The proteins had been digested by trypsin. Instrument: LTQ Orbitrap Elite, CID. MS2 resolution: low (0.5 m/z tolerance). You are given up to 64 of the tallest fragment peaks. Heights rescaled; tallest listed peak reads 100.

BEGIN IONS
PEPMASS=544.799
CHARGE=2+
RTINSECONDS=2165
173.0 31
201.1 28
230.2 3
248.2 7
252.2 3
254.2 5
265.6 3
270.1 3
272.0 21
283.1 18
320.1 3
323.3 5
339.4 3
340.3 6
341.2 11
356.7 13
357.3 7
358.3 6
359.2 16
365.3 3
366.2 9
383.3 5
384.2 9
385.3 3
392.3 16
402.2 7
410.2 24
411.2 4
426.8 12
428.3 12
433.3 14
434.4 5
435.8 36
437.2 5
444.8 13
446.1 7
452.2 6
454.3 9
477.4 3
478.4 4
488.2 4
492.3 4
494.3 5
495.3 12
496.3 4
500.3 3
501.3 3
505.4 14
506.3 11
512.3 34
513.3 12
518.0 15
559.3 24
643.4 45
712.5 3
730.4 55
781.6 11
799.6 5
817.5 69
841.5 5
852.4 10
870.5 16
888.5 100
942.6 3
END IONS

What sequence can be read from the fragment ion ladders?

Precursor m/z = 544.799, charge = 2+, neutral mass = 1087.583 Da.

Series: y; read from: C-terminus; start: water plus a proton (19.018):
y2 248.2: +229.2 = perhaps D + N, or K/Q + T (order unknown)
y4 433.3: +185.1 = perhaps A + N, or G + K/Q (order unknown)
y6 643.4: +210.1 = perhaps L/I + P (order unknown)
y7 730.4: +87.0 = S
y8 817.5: +87.1 = S
y9 888.5: +71.0 = A
Last y ion to MH+: 200.1 = perhaps A + E, or L/I + S, or T + V (order unknown)

b ions read from the N-terminal end; the starting point is a proton (1.007):
b2 201.1: +200.1 = perhaps A + E, or L/I + S, or T + V (order unknown)
b4 359.2: +158.1 = perhaps A + S, or G + T (order unknown)
b6 559.3: +200.1 = perhaps A + E, or L/I + S, or T + V (order unknown)
b 841.5: +282.2 = a gap, left open
b 942.6: +101.1 = T
Remaining mass between the last b ion and MH+ - H2O: 128.0 = K/Q

From b 559.3, y 643.4 and the neutral mass: 113.1 = L/I
From b 559.3, y 433.3 and the neutral mass: 97.0 = P

So far the sequence reads [200.1]ASSLP[185.1]T(K/Q), with masses in place of the unread parts. L is written for L/I.

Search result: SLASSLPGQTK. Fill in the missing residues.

The gap of 200.1 is SL, calculated 200.116.
The gap of 185.1 is GQ, calculated 185.080.
Its calculated mass is 1087.587 Da, and the precursor gives 1087.583.

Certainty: 99%
Fragment ions: 173.0 is a2, 201.1 is b2, 230.2 is y2-H2O, 248.2 is y2, 254.2 is b3-H2O, 341.2 is b4-H2O, 359.2 is b4, 428.3 is b5-H2O, 433.3 is y4, 434.4 is y4 isotope, 435.8 is y9-H2O^2, 444.8 is y9^2, 559.3 is b6, 643.4 is y6, 730.4 is y7, 817.5 is y8, 841.5 is b9, 870.5 is y9-H2O, 888.5 is y9, 942.6 is b10